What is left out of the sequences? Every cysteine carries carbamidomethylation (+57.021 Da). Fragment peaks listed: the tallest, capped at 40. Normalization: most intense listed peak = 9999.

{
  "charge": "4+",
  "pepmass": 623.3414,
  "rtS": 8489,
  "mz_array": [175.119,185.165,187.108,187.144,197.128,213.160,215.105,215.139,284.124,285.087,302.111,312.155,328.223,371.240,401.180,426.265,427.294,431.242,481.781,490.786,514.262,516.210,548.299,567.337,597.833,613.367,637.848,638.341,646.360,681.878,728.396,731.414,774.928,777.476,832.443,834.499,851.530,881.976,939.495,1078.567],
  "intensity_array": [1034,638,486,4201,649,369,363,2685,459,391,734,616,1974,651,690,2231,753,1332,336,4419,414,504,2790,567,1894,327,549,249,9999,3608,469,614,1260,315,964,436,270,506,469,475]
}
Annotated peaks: {"y1": 175.119, "int(LV-CO)": 185.165, "int(SV)": 187.108, "a2": 187.144, "b2-H2O": 197.128, "int(LV)": 213.160, "int(DV)": 215.105, "b2": 215.139, "int(EGP)": 284.124, "int(PVD)": 312.155, "b3": 328.223, "y3": 371.240, "int(VWD)": 401.180, "y8++": 426.265, "b4": 427.294, "y12+++": 431.242, "y9-H2O++": 481.781, "y9++": 490.786, "int(WDVD)": 516.210, "y10++": 548.299, "y5-NH3": 567.337, "y11++": 597.833, "b5": 613.367, "y12-NH3++": 637.848, "y12++": 646.360, "y13++": 681.878, "b6": 728.396, "y14++": 731.414, "y15++": 774.928, "y7-NH3": 777.476, "y16++": 832.443, "y8-NH3": 834.499, "y8": 851.530, "y17++": 881.976, "y18++": 939.495, "y10-NH3": 1078.567}
Call: TILVWDVDSVAPVDEGPIGRPVR
Conf.: 0.99
Mods: none
Molecular formula: C112H180N30O34
Precursor error: +3.5 ppm
Share of listed intensity explained: 97%
Taxon: Caenorhabditis elegans
Neutral mass: 2489.336 Da
Order taken from the database: T1-I2, G16-R20, P21-V22

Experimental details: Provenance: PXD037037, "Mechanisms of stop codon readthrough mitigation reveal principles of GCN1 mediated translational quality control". The study's record names Caenorhabditis elegans and Homo sapiens. The proteins were cleaved with trypsin. For these measurements the instrument was Q Exactive HF and fragmentation was done by HCD.